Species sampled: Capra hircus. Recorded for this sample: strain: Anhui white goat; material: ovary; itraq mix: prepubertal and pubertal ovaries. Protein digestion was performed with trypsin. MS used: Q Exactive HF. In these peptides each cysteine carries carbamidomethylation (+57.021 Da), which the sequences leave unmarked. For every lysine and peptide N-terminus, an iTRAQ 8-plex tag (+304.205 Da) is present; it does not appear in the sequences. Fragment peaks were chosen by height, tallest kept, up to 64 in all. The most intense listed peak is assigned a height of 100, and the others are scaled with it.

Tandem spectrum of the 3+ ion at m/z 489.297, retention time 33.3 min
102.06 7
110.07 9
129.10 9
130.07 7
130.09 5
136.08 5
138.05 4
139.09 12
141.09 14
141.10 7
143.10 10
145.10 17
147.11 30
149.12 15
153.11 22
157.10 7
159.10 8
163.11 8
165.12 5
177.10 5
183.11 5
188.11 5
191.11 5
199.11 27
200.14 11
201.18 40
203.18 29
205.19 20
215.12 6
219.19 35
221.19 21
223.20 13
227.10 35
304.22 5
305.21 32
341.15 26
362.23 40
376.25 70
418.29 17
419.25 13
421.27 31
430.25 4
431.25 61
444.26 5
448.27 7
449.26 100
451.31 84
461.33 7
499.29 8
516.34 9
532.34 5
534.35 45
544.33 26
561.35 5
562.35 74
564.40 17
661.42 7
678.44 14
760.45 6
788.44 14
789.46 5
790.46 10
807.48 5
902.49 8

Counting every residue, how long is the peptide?
It has 8 residues.

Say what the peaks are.
  451.31 y1 +K
  564.40 y2 +L
  678.44 y3 +N
  807.48 y4 +E
  362.23 b1 +G
  449.26 b2 +S
  562.35 b3 +L
  788.44 b5 +PE
  902.49 b6 +N
  661.42 y3-NH3
  789.46 y4-H2O
  790.46 y4-NH3
  444.26 y5-NH3 2+
  431.25 b2-H2O
  544.33 b3-H2O
  421.27 a2
  534.35 a3
  760.45 a5
  199.11 int(PE-CO)
  227.10 int(PE)
  341.15 int(PEN)
  102.06 Imm-E
  305.21 intact tag

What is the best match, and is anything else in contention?
GSLPENLK (near certain)

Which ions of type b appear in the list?
b1, b2, b3, b5 and b6.

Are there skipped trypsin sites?
Missed sites: 0.

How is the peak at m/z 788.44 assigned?
You are looking at b5 at m/z 788.44, which corresponds to the first 5 residues (GSLPE), charge 1+.

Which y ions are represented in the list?
y1, y2, y3 and y4.